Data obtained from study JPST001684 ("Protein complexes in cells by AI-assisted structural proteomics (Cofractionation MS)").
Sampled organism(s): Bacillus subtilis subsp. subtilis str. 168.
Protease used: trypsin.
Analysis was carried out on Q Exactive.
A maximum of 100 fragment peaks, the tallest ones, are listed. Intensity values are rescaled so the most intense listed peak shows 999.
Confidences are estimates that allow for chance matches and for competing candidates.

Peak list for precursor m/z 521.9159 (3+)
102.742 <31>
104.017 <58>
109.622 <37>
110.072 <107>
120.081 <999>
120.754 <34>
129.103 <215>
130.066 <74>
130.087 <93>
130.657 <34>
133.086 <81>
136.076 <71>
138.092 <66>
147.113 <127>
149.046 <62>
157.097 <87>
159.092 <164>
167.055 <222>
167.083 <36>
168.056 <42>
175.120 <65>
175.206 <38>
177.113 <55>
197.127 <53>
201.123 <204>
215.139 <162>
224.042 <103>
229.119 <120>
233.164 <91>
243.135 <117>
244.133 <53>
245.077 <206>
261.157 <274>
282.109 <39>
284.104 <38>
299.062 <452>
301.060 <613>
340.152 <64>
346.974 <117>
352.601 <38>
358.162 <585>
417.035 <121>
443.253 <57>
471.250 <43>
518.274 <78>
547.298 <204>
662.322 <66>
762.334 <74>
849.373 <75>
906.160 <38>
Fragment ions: 147.113 -> y1, 261.157 -> y2, 518.274 -> y4, 762.334 -> y6, 849.373 -> y7, 243.135 -> b2, 358.162 -> b3, 471.250 -> b4, 129.103 -> y1-H2O, 130.087 -> y1-NH3, 244.133 -> y2-NH3, 340.152 -> b3-H2O, 215.139 -> a2, 443.253 -> a4, 201.123 -> int DI-CO, 229.119 -> int DI, 245.077 -> int ED, 120.081 -> imm. F, 159.092 -> imm. W
ID: LEDIFPSDEAWNK, probability 99%
PTMs: none
Molecular formula: C71H102N16O24
Precursor mass error: +0.4 ppm
Bond coverage: 8 of 12
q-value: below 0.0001
Taxon: Bacillus subtilis
Observed mass: 1562.726 Da